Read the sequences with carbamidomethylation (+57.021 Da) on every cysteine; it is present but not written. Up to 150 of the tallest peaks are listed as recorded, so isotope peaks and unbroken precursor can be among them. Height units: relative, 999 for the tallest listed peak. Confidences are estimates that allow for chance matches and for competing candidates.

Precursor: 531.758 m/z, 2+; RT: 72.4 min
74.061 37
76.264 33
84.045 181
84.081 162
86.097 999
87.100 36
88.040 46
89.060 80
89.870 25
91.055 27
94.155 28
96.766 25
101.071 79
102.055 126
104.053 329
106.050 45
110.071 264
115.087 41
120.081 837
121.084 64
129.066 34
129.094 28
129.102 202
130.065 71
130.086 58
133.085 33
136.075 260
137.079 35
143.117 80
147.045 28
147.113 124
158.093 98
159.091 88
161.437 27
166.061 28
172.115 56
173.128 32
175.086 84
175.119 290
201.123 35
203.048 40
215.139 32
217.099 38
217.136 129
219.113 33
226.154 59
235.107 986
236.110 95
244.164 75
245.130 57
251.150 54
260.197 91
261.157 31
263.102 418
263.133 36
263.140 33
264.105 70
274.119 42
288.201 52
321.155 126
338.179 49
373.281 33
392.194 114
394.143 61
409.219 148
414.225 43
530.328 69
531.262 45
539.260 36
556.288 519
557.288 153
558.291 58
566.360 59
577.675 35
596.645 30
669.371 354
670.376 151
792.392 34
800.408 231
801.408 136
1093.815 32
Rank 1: DFMIFAYR [99%]
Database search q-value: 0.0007
Measured neutral mass: 1061.501 Da
Stretches of unproven order: D1-F2
Matched peaks: 175.119 y_1 | 338.179 y_2 | 409.219 y_3 | 556.288 y_4 | 669.371 y_5 | 800.408 y_6 | 263.102 b_2 | 394.143 b_3 | 158.093 y_1-NH3 | 321.155 y_2-NH3 | 392.194 y_3-NH3 | 539.260 y_4-NH3 | 88.040 a_1 | 235.107 a_2 | 217.136 internal-MI-CO | 219.113 internal-FA | 245.130 internal-MI | 261.157 internal-IF | 86.097 immonium L/I | 104.053 immonium M | 120.081 immonium F | 136.075 immonium Y | 87.100 immonium L/I isotope | 121.084 immonium F isotope | 137.079 immonium Y isotope | 236.110 a_2 isotope | 264.105 b_2 isotope | 557.288 y_4 isotope | 558.291 y_4 2nd isotope | 670.376 y_5 isotope | 801.408 y_6 isotope

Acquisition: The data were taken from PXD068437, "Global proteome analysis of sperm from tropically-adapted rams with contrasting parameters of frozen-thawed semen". Sample origin: Ovis aries. Label-free shotgun proteomics of sperm from tropically adapted hair rams classified as high or low semen freezability based on the loss of post-thaw motility. Each ram contributed two pooled sperm samples, from odd- and even-numbered collection days, each run in technical duplicate. The aim was to find proteins linked to sperm cryotolerance. Sample details: strain: hair sheep. The peptides result from digestion with trypsin. Spectrometer: Q Exactive Plus.